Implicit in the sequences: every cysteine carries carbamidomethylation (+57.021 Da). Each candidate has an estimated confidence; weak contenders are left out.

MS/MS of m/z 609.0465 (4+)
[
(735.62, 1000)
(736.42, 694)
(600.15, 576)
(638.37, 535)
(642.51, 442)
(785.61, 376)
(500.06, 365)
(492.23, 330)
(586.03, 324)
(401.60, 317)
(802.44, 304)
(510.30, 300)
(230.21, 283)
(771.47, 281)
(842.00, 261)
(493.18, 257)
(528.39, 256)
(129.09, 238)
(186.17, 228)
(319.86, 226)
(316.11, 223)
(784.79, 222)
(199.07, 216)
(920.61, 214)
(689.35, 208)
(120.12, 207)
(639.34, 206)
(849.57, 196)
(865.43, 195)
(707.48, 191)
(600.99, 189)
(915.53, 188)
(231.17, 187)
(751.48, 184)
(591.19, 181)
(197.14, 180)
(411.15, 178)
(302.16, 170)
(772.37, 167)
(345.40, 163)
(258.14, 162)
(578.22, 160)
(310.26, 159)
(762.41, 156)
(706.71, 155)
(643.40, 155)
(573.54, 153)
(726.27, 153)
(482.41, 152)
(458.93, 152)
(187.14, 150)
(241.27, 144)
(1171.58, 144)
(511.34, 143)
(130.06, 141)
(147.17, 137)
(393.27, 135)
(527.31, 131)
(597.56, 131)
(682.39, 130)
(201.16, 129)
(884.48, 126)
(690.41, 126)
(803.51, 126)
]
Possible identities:
  DHASVQINVGEIDESGRFTGSSK	high
Modifications: none; Chemical formula: C101H161N31O39; Monoisotopic mass: 2432.1568 Da; Intensity explained: 36%; Source protein: 40S ribosomal protein S21 (A0A913WTC3); Species: Exaiptasia diaphana; Neutral mass: 2432.157 Da; Residues the ladder does not order: D1-S4, E14-S22
Assignments:
- y1, 147.17
- y10²⁺, 528.39
- y11²⁺, 586.03
- y12²⁺, 642.51
- y13²⁺, 706.71
- y14²⁺, 735.62
- y15²⁺, 784.79
- y16²⁺, 842.00
- b4, 411.15
- b5, 510.30
- b6, 638.37
- b6²⁺, 319.86
- b7, 751.48
- b8, 865.43
- y1-H2O, 129.09
- b5-H2O, 492.23
- immonium F, 120.12
- b6 M+1, 639.34

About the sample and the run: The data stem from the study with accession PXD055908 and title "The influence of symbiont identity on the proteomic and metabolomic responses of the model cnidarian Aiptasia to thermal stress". Taxon: Exaiptasia diaphana. The sample: material: host tissue fraction (symbionts removed). Proteins were subjected to digestion with trypsin. Measured on Orbitrap Fusion Lumos (HCD). Fragment masses are of low resolution, good to about 0.5 m/z.